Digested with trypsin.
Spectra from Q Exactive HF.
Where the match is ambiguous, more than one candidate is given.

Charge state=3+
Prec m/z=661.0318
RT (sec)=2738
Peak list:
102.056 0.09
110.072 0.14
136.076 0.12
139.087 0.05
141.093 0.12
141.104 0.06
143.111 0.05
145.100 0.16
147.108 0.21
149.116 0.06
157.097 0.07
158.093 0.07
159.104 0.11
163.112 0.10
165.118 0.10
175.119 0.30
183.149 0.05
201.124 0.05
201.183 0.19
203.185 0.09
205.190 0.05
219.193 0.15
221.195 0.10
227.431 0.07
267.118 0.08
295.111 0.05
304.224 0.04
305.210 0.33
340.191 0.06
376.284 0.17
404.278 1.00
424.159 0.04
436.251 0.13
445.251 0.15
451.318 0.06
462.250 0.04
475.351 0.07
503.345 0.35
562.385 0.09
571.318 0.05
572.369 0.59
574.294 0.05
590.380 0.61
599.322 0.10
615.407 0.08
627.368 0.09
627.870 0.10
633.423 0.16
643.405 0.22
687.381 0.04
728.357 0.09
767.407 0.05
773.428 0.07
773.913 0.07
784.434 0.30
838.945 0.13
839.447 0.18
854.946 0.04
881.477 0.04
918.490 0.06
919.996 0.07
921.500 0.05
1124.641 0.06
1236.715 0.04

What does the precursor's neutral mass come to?
1980.074 Da, i.e. (m/z − 1.00728) × 3.

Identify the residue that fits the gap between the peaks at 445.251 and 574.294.
Measured gap 129.043 versus residue mass 129.043: a match to glutamate (E).

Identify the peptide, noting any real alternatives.
(+304.21)-MYELSLRPIEGNVR (99%)

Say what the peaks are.
102.056 [immonium E], 136.076 [immonium Y], 158.093 [y1-17], 175.119 [y1], 436.251 [b1], 445.251 [y4], 462.250 [y8-17(2+)], 571.318 [a2], 574.294 [y5], 599.322 [b2], 627.368 [y11(2+)], 627.870 [y11(2+) iso1], 687.381 [y6], 728.357 [b3], 767.407 [y7-17], 773.428 [y13(2+)], 784.434 [y7], 1236.715 [y11-17]